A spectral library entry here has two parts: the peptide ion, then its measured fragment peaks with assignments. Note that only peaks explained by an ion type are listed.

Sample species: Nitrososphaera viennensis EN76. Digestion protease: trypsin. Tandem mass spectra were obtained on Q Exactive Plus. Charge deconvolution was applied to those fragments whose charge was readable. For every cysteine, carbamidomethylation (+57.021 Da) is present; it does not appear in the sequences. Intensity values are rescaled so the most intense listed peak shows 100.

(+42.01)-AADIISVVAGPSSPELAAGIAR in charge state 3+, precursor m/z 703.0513
155.082 5 GP internal
175.119 3 y1+
185.092 15 b2+
187.071 13 AD internal
187.108 4 SV internal
199.107 2 PE-CO internal
201.124 2 IS internal
227.102 3 PE internal
242.115 2 GPS internal
246.156 3 y2+
272.124 3 a3+
286.177 6 SVV internal
300.119 65 b3+
300.154 4 ADI internal
385.207 24 a4+
413.203 64 b4+
416.262 19 y4+
449.262 4 y9++
487.300 17 y5+
526.292 25 b5+
558.332 18 y6+
585.322 3 a6+
595.310 25 b6-H2O+
613.323 13 b6+
671.420 16 y7+
694.378 21 b7-H2O+
800.461 4 y8+
811.450 2 b8+
897.517 100 y9+
984.547 12 y10+
1071.575 4 y11+
1168.637 21 y12+
1225.667 20 y13+
1296.699 8 y14+
How sure: 99%